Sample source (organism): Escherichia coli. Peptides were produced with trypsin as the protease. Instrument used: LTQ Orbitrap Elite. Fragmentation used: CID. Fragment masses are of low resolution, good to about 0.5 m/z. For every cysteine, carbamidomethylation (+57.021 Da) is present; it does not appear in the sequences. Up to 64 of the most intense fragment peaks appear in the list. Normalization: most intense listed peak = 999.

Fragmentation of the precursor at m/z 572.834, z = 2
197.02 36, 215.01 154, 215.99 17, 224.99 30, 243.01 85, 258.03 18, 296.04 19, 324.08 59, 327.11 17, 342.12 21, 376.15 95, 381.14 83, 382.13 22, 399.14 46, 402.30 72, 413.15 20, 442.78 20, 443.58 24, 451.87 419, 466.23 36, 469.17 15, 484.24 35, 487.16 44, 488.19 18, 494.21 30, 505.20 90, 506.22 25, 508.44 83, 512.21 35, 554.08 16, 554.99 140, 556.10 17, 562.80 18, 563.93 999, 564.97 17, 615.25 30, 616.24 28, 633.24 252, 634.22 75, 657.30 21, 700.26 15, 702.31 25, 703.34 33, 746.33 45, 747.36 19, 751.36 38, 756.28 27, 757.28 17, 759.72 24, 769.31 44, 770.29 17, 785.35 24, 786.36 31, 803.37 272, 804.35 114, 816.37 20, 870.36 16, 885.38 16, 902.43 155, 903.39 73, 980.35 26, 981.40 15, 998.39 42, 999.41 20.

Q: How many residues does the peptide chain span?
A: 10 residues long.

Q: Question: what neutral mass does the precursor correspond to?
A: By the relation M = (m/z − 1.00728) × 2, M is 1143.653 Da.

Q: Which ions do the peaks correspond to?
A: a2 (215.01), b2-H2O (224.99), b2 (243.01), b3-H2O (324.08), b3 (342.12), y3 (376.15), b4-H2O (381.14), b4 (399.14), y7++ (402.30), y8++ (451.87), a5 (484.24), y4-H2O (487.16), b5-H2O (494.21), y4 (505.20), y4 13C (506.22), y9++ (508.44), b5 (512.21), precursor-H2O++ (563.93), y5-H2O (615.25), y5 (633.24), y5 13C (634.22), y6 (746.33), y6 13C (747.36), b7-H2O (751.36), b7 (769.31), b7 13C (770.29), y7-H2O (785.35), y7-NH3 (786.36), y7 (803.37), y7 13C (804.35), b8 (870.36), y8 (902.43), y8 13C (903.39), b9-H2O (980.35)

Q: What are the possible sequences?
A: EIVGIKETQK
Match confidence: 0.99
Competing matches: none